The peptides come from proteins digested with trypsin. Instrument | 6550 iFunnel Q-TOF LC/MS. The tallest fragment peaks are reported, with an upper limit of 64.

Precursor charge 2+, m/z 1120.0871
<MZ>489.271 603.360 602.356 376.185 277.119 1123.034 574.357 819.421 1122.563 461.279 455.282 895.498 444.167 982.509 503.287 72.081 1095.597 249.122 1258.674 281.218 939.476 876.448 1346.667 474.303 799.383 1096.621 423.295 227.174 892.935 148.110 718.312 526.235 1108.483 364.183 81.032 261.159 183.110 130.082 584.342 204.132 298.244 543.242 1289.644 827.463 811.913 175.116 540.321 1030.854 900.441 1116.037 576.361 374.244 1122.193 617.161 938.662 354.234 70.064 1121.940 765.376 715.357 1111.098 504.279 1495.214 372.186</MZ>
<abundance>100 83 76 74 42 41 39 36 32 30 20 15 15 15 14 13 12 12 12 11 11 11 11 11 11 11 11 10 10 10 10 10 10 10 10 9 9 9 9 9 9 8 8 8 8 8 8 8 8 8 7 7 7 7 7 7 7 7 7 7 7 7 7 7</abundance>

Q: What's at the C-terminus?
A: That is lysine (K).

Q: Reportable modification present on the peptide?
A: Nope.

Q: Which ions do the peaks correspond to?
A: 70.064 -> Imm-P | 72.081 -> Imm-V | 227.174 -> int(LI) | 249.122 -> a2+ | 261.159 -> y2+ | 277.119 -> b2+ | 374.244 -> y3+ | 376.185 -> b3+ | 423.295 -> int(VLIP) | 461.279 -> a4+ | 489.271 -> b4+ | 543.242 -> int(PSDGSV) | 574.357 -> y5+ | 584.342 -> b5-H2O+ | 602.356 -> b5+ | 819.421 -> y16++ | 895.498 -> y8+ | 982.509 -> y9+ | 1095.597 -> y10+ | 1111.098 -> prec-H2O++

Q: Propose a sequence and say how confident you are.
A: FEVLIPSDGSVISGYTTVINK (prob. 99%)

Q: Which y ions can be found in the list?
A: y2, y3, y5, y8, y9, y10 and y16.

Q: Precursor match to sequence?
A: That is an error of -8.4 ppm, since the calculated m/z is 1120.0965.

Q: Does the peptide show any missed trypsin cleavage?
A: No site was missed.